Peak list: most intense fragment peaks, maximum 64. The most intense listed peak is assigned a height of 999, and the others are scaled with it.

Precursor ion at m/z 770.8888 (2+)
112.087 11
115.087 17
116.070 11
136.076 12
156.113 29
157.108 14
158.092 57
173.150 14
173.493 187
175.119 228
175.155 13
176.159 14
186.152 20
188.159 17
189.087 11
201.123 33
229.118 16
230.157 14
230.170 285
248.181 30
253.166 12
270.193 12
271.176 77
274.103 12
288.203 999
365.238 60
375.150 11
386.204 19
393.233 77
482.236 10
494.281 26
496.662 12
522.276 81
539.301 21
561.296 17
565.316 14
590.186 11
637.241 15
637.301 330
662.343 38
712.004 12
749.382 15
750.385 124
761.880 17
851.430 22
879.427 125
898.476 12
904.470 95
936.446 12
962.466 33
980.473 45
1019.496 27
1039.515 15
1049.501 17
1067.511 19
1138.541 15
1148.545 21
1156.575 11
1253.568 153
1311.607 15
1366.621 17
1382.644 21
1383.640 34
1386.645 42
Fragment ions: 288.203 = y2, 637.301 = b3, 230.170 = tag ion, 175.119 = y1, 1253.568 = b9, 879.427 = b5, 750.385 = b4, 904.470 = y8, 522.276 = b2, 393.233 = b1, 271.176 = y2-NH3, 365.238 = a1, 158.092 = y1-NH3, 980.473 = b6, 662.343 = y6, 201.123 = DL-CO internal, 962.466 = b6-H2O, 1019.496 = y9, 494.281 = a2, 851.430 = a5, 1148.545 = y10, 386.204 = y3-NH3, 1067.511 = b7, 761.880 = precursor-H2O++, 561.296 = y5, 1049.501 = b7-H2O, 229.118 = DL internal, 1138.541 = b8, 1039.515 = a7, 157.108 = y1-H2O, 274.103 = SAD internal, 270.193 = y2-H2O, 136.076 = Y immonium, 112.087 = R-NH3 immonium, 375.150 = TSAD internal, 189.087 = TS internal
Proposed sequence: (tmt)-YEDLETSADLR
Estimated probability: 0.99
Alternative assignments: n/a
Modifications: a TMT 6/10/11-plex tag on the N-terminus | Elemental formula: C63[13C]4H106N15[15N]O25 | Calculated monoisotopic mass: 1539.7620 Da | Share of listed intensity explained: 83% | Bonds covered: 10 of 10 | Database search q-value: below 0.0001 | Species: Sus scrofa | Neutral mass: 1539.763 Da

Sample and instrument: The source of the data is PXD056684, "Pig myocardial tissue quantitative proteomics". Organism(s): Sus scrofa domesticus. Sample details: strain: Large White; material: myocardial tissue. Proteins were cut into peptides with trypsin. Setup: Orbitrap Fusion, HCD.